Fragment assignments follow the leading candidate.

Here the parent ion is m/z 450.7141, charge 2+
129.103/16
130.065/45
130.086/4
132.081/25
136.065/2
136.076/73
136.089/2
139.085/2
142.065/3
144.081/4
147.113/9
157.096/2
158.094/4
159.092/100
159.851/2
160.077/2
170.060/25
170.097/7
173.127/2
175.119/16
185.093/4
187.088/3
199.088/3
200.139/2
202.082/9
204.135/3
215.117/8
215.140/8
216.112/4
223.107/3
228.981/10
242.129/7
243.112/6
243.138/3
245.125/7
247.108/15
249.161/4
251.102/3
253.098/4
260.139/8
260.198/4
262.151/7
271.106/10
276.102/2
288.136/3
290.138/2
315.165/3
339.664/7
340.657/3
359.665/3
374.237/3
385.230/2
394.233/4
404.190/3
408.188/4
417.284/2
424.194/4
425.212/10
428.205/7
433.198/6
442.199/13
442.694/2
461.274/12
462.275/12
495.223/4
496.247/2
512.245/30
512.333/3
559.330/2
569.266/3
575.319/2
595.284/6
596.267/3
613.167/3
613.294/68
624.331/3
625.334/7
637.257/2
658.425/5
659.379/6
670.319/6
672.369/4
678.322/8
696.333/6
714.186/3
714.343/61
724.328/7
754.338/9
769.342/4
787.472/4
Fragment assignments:
159.092: imm. W
136.076: imm. Y
613.294: y5
714.343: y6
512.245: y4
175.119: y1
442.199: parent-NH3^2
425.212: y3
260.139: a2
262.151: y2
245.125: y2-NH3
696.333: y6-H2O
595.284: y5-H2O
158.094: y1-NH3
408.188: y3-NH3
495.223: y4-NH3
288.136: b2
223.107: SY-CO internal
596.267: y5-NH3
251.102: SY internal
Likeliest peptide: WTTSYSR (0.99)
Intensity explained: 51%
Cleavages seen: 6 of 6
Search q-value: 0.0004
Measured neutral mass: 899.414 Da
Residues whose order the peaks leave open: none

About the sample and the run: Sample conditions: organism: Metallosphaera javensis and Candidatus Micrarchaeota ARM-1; material: whole cells; treatment: co-culture with symbiont ARM-1. Digestion protease: trypsin. Instrument = Orbitrap Exploris 480; fragmentation = HCD.